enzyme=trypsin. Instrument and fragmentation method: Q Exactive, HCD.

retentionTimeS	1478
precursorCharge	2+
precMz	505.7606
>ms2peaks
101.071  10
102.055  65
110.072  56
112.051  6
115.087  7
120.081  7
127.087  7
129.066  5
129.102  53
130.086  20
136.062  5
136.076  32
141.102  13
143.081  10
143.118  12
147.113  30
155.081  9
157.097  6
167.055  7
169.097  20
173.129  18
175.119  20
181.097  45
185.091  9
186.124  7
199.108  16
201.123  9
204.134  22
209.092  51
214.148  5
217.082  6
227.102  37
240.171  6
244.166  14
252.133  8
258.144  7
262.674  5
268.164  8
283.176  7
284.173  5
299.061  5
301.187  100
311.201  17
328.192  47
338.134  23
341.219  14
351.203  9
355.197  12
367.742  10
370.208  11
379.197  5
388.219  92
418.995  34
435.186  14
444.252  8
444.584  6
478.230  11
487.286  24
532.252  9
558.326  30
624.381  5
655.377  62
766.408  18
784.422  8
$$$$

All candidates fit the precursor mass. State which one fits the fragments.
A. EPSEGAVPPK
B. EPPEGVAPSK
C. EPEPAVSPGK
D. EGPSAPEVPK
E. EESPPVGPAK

C fits best.

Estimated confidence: almost certain
Marked peaks: 102.055 is a1; 127.087 is PG-CO internal; 129.102 is y1-H2O; 130.086 is y1-NH3; 141.102 is PA-CO internal; 147.113 is y1; 155.081 is PG internal; 157.097 is SP-CO internal; 169.097 is PA internal; 185.091 is SP internal; 186.124 is y2-H2O; 199.108 is a2; 204.134 is y2; 209.092 is b2-H2O; 227.102 is b2; 258.144 is AVS internal; 268.164 is PAV internal; 283.176 is y3-H2O; 301.187 is y3; 328.192 is y7++; 338.134 is b3-H2O; 355.197 is PAVS internal; 370.208 is y4-H2O; 388.219 is y4; 435.186 is b4-H2O; 487.286 is y5; 558.326 is y6; 655.377 is y7; 766.408 is y8-H2O; 784.422 is y8